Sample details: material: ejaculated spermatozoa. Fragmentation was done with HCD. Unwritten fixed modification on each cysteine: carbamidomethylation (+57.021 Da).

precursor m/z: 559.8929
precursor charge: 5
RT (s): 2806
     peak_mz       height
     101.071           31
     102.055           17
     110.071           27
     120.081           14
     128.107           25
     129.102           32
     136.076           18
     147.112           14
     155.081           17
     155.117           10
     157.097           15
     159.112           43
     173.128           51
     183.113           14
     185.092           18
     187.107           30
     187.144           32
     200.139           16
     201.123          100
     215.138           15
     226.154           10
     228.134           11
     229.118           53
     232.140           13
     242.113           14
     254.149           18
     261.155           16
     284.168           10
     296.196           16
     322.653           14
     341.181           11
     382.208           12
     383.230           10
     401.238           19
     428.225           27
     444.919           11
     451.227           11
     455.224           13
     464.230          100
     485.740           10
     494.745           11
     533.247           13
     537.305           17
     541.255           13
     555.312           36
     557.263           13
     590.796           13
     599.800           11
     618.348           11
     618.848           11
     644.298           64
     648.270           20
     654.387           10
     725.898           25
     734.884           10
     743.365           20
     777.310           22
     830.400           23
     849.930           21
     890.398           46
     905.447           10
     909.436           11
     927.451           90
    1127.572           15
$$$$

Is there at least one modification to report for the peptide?
None.

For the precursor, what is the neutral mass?
2794.428 Da, from (m/z − 1.00728) × 5.

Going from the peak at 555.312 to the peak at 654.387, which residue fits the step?
Delta = 99.075; match: valine (V) (residue mass 99.068).

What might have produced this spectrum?
VTISPGVQSVEPTHHVTVPSVSEGSHK (prob. 99%)

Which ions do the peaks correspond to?
101.071	Imm-Q
102.055	Imm-E
110.071	Imm-H
129.102	y1-18
147.112	y1
155.081	int(PG)
157.097	int(GV)
159.112	int(SV-28)
173.128	a2
183.113	b2-18
185.092	int(SP)
187.107	int(SV)
187.144	int(TI-28)
200.139	int(VQ-28)
201.123	b2
215.138	int(TI)
228.134	int(VQ)
229.118	int(VE)
242.113	int(SPG)
254.149	int(PGV)
284.168	y2
296.196	b3-18
322.653	y6^2
341.181	int(SPGV)
382.208	int(PGVQ)
383.230	b4-18
401.238	b4
428.225	y4
455.224	y9-18^2
464.230	y9^2
537.305	b6-18
555.312	b6
557.263	y5
644.298	y6
654.387	b7
743.365	y7
830.400	y8
849.930	y16^2
905.447	y17-18^2
909.436	y9-18
927.451	y9
1127.572	y11